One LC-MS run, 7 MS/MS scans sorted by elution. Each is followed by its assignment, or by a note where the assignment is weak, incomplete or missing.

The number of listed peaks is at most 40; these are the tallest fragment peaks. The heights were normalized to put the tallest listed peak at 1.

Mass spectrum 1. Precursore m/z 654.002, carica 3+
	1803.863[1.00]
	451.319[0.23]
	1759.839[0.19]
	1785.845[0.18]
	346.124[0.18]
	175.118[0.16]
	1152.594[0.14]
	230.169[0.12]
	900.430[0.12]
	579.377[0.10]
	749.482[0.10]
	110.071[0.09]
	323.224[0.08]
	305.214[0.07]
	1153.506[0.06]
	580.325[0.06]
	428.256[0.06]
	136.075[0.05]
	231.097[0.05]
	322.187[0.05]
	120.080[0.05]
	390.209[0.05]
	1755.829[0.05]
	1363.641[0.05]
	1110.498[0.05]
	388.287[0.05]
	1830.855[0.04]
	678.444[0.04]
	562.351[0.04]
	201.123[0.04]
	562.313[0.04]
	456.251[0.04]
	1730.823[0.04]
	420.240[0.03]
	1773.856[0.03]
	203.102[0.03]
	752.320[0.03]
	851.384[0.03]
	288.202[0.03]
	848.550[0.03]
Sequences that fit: {"[TMTpro]-SSTPLPTVSSSAENTR, carrying a sodium ion in place of a proton (+21.982 Da) at an undetermined site": "possible"}
Peak labels:
y1 +R	175.118
y3 +NT	390.209
b3 +[TMTpro]-SST	580.325
b15	1785.845
y11-NH3	1153.506
y13-NH3	1363.641
b3-H2O	562.313
cleaved tag	305.214

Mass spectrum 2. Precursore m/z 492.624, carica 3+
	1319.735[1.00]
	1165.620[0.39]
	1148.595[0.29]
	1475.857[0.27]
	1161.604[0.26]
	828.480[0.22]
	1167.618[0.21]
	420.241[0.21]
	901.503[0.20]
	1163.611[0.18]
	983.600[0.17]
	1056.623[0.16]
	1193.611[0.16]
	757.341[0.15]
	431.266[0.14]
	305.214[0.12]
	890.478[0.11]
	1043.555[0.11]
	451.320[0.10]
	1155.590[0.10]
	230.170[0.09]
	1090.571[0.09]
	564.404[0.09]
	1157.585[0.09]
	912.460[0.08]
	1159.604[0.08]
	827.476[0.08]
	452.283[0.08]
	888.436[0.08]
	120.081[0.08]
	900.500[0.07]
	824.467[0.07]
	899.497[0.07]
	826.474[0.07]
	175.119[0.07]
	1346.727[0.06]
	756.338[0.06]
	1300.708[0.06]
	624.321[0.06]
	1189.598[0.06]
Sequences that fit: {"[TMTpro]-DLIEDLK[TMTpro] with a sodium ion in place of a proton (+21.982 Da); the site is not settled": "unlikely"}
Peak labels:
y1 +K[TMTpro]	451.320
y2 +L	564.404
y6	1056.623
b1 +[TMTpro]-D	420.241
b5	912.460
precursor	1475.857
cleaved tag	305.214

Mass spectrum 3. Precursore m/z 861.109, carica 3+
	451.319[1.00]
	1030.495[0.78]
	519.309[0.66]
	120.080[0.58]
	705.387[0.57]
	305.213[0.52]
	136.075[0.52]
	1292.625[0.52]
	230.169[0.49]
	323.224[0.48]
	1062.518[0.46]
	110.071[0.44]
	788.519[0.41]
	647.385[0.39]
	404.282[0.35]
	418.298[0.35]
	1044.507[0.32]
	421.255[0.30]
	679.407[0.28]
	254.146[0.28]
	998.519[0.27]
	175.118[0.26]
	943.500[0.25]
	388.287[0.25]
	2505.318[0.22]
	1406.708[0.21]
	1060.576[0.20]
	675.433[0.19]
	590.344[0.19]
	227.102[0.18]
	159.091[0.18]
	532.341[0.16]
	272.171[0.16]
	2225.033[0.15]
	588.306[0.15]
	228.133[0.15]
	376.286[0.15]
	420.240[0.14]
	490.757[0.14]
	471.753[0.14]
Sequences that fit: {"[TMTpro]-DAVM[Oxidation]SHTLIYVPSYFDFVR isolated at M+1": "likely", "[TMTpro]-DAVMSH[Oxidation]TLIYVPSYFDFVR isolated at M+1": "unlikely"}
Protein's organism: Mus musculus
Peak labels (first sequence):
y1 +R	175.118
y3 +FV	421.255
y8	1030.495
y10 +YV	1292.625
b1 +[TMTpro]-D	420.240
b3 +AV	590.344
b7	1062.518
b8^2 +L	588.306
b7-CH4SO	998.519
b7-H2O	1044.507
imm. H	110.071
imm. F	120.080
imm. Y	136.075
cleaved tag	305.213

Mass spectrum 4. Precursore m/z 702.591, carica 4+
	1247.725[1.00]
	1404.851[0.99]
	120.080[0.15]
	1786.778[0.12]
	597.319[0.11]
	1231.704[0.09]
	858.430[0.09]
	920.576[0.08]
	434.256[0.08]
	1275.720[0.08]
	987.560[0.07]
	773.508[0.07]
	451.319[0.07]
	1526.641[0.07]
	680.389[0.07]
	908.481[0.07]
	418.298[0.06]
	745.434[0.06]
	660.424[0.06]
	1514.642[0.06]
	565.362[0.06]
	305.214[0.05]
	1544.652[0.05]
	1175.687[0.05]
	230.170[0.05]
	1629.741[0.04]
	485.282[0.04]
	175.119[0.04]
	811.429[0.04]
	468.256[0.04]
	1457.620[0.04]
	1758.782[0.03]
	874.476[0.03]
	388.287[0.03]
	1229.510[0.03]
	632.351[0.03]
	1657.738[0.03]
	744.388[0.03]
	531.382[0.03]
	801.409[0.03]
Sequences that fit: {"[TMTpro]-EYFGGFGEVESIELPMDNK[TMTpro] and a calcium ion in place of two protons (+37.947 Da), position not fixed by the fragments": "probable"}
Protein's organism: Mus musculus
Peak labels:
y1 +K[TMTpro]	451.319
y2 +N	565.362
y3 +D	680.389
y4 +M	811.429
y5 +P	908.481
y8^2 +IEL	632.351
b1 +[TMTpro]-E	434.256
b2 +Y	597.319
b3 +F	744.388
b4 +G	801.409
b5 +G	858.430
b8 +FGE[Cation:Ca]	1229.510
b10 +VE	1457.620
b11 +S	1544.652
b12 +I	1657.738
b13 +E	1786.778
b11-H2O	1526.641
a12	1629.741
a13	1758.782
imm. F	120.080
cleaved tag	305.214

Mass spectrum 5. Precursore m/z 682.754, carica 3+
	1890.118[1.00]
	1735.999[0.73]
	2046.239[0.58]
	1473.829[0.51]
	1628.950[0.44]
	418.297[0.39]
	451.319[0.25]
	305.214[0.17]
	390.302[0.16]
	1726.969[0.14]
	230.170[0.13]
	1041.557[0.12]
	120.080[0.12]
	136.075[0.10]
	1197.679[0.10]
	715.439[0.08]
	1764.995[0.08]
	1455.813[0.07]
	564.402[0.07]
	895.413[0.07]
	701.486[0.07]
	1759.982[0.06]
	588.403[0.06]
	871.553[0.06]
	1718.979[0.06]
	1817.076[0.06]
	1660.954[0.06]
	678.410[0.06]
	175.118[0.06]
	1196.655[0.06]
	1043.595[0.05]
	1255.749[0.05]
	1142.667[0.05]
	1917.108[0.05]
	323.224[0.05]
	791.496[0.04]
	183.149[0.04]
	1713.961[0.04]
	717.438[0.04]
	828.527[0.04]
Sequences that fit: {"[TMTpro]-LPYLLVGDSVVLK[TMTpro] with a sodium ion in place of a proton (+21.982 Da) (unlocalised)": "probable"}
Protein's organism: Mus musculus
Peak labels:
y1 +K[TMTpro]	451.319
y2 +L	564.402
y7	1043.595
y8 +V	1142.667
y9 +L	1255.749
y12 +PYL	1628.950
b1 +[TMTpro]-L	418.297
b3 +PY	678.410
b4 +L	791.496
b8	1197.679
a1	390.302
precursor	2046.239
imm. Y	136.075
cleaved tag	305.214

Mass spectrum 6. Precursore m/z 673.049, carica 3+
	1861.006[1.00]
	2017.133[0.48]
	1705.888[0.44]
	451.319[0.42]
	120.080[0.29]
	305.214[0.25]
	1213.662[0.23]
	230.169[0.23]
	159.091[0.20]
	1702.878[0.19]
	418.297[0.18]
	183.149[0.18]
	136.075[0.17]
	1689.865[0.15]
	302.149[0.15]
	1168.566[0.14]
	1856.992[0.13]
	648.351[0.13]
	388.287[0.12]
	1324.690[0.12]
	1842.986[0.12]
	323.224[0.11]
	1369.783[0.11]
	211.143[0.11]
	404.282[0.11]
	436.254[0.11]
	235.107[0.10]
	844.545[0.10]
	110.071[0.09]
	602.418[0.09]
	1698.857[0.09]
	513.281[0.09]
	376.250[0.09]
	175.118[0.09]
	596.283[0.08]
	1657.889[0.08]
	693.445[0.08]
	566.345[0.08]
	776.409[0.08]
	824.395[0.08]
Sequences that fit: {"[TMTpro]-LDDLALLEDLEK[TMTpro] with a sodium ion in place of a proton (+21.982 Da) (unlocalised)": "unlikely"}
Peak labels:
y1 +K[TMTpro]	451.319
y3 +LE	693.445
y9	1369.783
b1 +[TMTpro]-L	418.297
b3 +DD	648.351
b9	1324.690
precursor	2017.133
cleaved tag	305.214

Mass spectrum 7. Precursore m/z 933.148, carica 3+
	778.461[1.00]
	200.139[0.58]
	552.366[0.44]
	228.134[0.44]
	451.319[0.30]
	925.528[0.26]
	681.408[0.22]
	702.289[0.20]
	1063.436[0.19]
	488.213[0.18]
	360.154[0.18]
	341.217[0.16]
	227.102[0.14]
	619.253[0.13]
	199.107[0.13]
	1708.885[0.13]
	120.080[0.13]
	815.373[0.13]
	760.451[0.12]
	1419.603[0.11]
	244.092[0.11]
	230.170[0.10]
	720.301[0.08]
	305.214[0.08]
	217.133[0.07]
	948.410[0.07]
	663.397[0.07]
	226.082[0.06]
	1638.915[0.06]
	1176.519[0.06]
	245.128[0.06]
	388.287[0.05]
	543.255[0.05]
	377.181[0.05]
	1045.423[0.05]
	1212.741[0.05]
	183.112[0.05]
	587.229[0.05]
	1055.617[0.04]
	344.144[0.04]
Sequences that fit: {"NIIPFDQMTIDDLNEIFPETK[TMTpro]": "probable"}
Modified residues: a TMTpro tag on K21 | Formula: C120[13C]7H198N26[15N]2O40S | Matched intensity: 77% | Bond coverage: 7 of 20 | Protein's organism: Mus musculus
Peak labels:
y1 +K[TMTpro]	451.319
y2 +T	552.366
y3 +E	681.408
y4 +P	778.461
y5 +F	925.528
b2 +NI	228.134
b3 +I	341.217
y3-H2O	663.397
y4-H2O	760.451
a2	200.139
int(PE-CO)	199.107
int(PF-CO)	217.133
int(PE)	227.102
int(DQ)	244.092
int(PF)	245.128
int(IDD)	344.144
int(PFD)	360.154
int(PFDQ)	488.213
int(PFDQM)	619.253
int(PFDQMT)	720.301
imm. F	120.080
cleaved tag	305.214

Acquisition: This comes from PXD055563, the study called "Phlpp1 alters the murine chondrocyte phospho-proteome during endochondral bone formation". The sample material stems from Mus musculus. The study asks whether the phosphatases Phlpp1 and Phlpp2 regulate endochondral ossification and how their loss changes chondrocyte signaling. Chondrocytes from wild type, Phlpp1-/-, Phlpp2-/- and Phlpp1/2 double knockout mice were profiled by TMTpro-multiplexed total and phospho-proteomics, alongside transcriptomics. The sample: material: chondrocytes; extract: total protein (unenriched); fraction: 11. The proteins underwent trypsin digestion. Note that the instrument was Orbitrap Fusion Lumos.